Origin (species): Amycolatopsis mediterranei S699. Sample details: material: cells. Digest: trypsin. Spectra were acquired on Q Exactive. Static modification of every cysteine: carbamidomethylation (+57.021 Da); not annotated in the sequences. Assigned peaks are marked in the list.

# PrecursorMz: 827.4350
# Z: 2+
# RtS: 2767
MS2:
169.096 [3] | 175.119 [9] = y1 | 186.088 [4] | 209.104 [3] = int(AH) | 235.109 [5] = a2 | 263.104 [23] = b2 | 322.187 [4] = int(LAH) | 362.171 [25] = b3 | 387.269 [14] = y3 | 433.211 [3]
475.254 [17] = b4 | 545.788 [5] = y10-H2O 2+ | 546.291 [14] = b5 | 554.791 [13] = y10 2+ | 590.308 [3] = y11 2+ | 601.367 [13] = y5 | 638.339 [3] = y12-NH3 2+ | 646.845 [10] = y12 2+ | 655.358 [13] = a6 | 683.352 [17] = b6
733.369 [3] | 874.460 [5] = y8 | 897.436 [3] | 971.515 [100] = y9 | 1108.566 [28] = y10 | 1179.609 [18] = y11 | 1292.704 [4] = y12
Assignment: DFVLAHPSADVDVLR
Match confidence: secure
Formula: C74H116N20O23 | Calculated mass: 1652.8522 Da | Precursor mass error: +2.0 ppm | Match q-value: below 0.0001 | Organism: Amycolatopsis mediterranei